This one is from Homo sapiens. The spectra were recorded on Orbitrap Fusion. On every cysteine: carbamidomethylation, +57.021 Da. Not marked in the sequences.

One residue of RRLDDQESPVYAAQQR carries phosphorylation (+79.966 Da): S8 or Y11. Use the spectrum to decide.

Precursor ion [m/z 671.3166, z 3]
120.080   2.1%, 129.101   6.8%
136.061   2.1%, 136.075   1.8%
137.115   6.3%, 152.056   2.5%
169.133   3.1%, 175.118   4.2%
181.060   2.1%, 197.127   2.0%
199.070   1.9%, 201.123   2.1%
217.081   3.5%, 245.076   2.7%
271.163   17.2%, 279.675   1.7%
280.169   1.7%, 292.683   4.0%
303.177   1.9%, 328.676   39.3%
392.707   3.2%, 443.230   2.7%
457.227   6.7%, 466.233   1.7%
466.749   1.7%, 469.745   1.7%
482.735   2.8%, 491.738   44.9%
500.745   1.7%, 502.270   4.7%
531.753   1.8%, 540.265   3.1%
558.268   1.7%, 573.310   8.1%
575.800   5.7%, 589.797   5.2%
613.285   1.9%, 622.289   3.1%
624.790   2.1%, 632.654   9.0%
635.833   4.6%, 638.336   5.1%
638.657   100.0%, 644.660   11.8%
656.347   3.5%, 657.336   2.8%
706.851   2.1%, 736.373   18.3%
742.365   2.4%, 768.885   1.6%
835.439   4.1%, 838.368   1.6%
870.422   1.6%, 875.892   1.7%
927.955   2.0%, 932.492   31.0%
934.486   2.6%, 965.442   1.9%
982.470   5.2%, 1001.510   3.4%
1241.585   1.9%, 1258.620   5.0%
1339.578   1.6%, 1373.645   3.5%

S8, not Y11, is consistent with y(6) at 736.373, y(7) at 835.439 and y(8) at 932.492. RRLDDQES[Phospho]PVYAAQQR, with S8 as the site.

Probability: 99%
Interpreted peaks: 136.075 = imm(Y); 169.133 = internal-PV-CO; 175.118 = y(1); 197.127 = internal-PV; 271.163 = b(4)++; 303.177 = y(2); 328.676 = b(5)++; 392.707 = b(6)++; 457.227 = b(7)++; 466.749 = y(8)++; 491.738 = b(8)-H3PO4++; 502.270 = y(4); 540.265 = b(9)-H3PO4++; 573.310 = y(5); 589.797 = b(10)-H3PO4++; 638.336 = b(5)-H2O; 638.657 = prec-H3PO4+++; 656.347 = b(5); 706.851 = b(12)-H3PO4++; 736.373 = y(6); 742.365 = b(13)-H3PO4++; 835.439 = y(7); 870.422 = b(15)-H3PO4++; 932.492 = y(8); 982.470 = b(8)-H3PO4; 1001.510 = y(9)-H3PO4; 1258.620 = y(11)-H3PO4; 1339.578 = y(11)-NH3; 1373.645 = y(12)-H3PO4